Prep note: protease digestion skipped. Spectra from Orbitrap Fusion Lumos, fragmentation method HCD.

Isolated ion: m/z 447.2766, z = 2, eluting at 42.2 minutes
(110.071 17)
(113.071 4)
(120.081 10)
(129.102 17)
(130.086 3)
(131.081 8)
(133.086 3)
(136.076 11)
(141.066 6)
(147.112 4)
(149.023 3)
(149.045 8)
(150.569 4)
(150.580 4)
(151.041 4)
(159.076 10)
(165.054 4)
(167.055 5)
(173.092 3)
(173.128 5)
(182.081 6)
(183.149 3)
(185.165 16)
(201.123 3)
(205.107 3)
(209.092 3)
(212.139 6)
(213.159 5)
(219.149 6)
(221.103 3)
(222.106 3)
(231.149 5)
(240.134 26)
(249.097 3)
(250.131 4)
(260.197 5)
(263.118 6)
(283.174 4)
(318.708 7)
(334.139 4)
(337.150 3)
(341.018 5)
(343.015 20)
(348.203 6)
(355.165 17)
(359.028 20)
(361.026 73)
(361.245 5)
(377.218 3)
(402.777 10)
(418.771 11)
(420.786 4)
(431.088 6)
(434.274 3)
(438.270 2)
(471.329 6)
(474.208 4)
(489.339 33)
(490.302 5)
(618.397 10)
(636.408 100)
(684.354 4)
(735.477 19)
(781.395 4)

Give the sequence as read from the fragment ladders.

The precursor m/z of 447.2766 at charge 2+ translates to a neutral mass of 892.539 Da.

Starting from water plus a proton (19.018), the y series reads from the C-terminus:
y1 147.112: +128.094 = K
y2 260.197: +113.085 = L/I
y3 361.245: +101.048 = T
y4 489.339: +128.094 = K
y5 636.408: +147.069 = F
y6 735.477: +99.069 = V
Remaining mass between the last y ion and MH+: 158.07 = maybe A + S, or G + T; order not shown

These steps get as far as <gap 158.07>VFKTLK, leaving the gaps open. Each L may be isoleucine.

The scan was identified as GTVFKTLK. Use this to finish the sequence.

158.07: GT, 158.069 by calculation
Peptide mass: 892.538 Da (calculated).

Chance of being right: 0.99
What each peak is: {"636.408": "y5", "489.339": "y4", "240.134": "b3-H2O", "735.477": "y6", "129.102": "y1-H2O", "159.076": "b2", "120.081": "imm F", "618.397": "y5-H2O", "131.081": "a2", "318.708": "y5^2+", "141.066": "b2-H2O", "471.329": "y4-H2O", "361.245": "y3", "260.197": "y2", "173.128": "int. TV-CO", "490.302": "int. FKTL", "147.112": "y1", "377.218": "int. FKT", "130.086": "y1-NH3", "201.123": "int. TV", "438.270": "prec-H2O^2+"}